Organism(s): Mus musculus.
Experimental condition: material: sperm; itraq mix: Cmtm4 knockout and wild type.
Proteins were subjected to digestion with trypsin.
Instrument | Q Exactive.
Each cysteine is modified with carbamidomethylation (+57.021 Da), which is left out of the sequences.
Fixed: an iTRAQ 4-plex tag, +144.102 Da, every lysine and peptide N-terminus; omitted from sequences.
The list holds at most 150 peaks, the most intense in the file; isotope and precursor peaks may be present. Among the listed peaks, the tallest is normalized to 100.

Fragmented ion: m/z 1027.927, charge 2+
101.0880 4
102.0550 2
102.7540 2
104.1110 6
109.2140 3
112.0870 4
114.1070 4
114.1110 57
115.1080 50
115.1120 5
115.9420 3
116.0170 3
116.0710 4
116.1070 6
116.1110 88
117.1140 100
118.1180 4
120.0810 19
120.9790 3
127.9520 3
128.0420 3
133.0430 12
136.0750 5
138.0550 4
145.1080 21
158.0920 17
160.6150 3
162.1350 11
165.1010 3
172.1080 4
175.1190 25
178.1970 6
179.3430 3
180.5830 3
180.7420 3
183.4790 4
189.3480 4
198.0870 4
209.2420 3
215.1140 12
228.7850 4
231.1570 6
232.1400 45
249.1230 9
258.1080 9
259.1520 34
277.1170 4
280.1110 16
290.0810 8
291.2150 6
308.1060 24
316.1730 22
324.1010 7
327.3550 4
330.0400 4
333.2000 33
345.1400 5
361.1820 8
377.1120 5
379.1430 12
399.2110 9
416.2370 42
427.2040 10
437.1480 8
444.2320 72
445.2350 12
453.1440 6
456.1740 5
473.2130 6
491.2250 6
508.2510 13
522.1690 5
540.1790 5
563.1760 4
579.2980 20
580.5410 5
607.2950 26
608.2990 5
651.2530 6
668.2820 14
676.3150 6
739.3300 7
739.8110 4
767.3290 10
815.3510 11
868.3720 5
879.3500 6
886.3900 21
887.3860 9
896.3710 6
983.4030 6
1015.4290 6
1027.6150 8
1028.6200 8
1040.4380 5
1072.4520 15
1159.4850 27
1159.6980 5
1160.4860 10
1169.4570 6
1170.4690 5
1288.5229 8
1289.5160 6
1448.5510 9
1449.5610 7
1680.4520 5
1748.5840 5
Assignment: NGQYCESGEAFCFEGR, 99%
Intensity explained: 83%; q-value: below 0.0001; From protein: Disintegrin and metalloproteinase domain-containing protein 5 (Adam5, Q3TTE0); Protein positions: 476-491; Organism: Mus musculus
Marked peaks: 102.0550 = imm(E), 112.0870 = imm(R-NH3), 114.1070 = reporter, 114.1110 = reporter, 115.1080 = reporter, 115.1120 = reporter, 116.1070 = reporter, 116.1110 = reporter, 117.1140 = reporter, 118.1180 = reporter isotope, 120.0810 = imm(F), 133.0430 = imm(C(cam)), 136.0750 = imm(Y), 145.1080 = tag ion, 158.0920 = y1-NH3, 175.1190 = y1, 215.1140 = y2-NH3, 231.1570 = a1, 232.1400 = y2, 249.1230 = int. FE-CO, 258.1080 = int. GEA, 259.1520 = b1, 277.1170 = int. FE, 280.1110 = int. FC-CO, 290.0810 = int. CE, 308.1060 = int. FC, 316.1730 = b2, 324.1010 = int. YC, 345.1400 = int. SGEA, 361.1820 = y3, 377.1120 = int. CES, 379.1430 = int. AFC, 416.2370 = a3, 427.2040 = b3-NH3, 437.1480 = int. CFE, 444.2320 = b3, 445.2350 = b3 isotope, 453.1440 = int. YCE, 491.2250 = y4-NH3, 508.2510 = y4, 540.1790 = int. YCES, 579.2980 = a4, 607.2950 = b4, 608.2990 = b4 isotope, 651.2530 = y5-NH3, 668.2820 = y5, 739.3300 = a5, 767.3290 = b5, 815.3510 = y6, 868.3720 = y7-H2O, 879.3500 = b6-NH3, 886.3900 = y7, 887.3860 = y7 isotope, 896.3710 = b6, 983.4030 = b7, 1015.4290 = y8, 1072.4520 = y9, 1159.4850 = y10, 1160.4860 = y10 isotope, 1169.4570 = b9, 1170.4690 = b9 isotope, 1288.5229 = y11, 1289.5160 = y11 isotope, 1448.5510 = y12, 1449.5610 = y12 isotope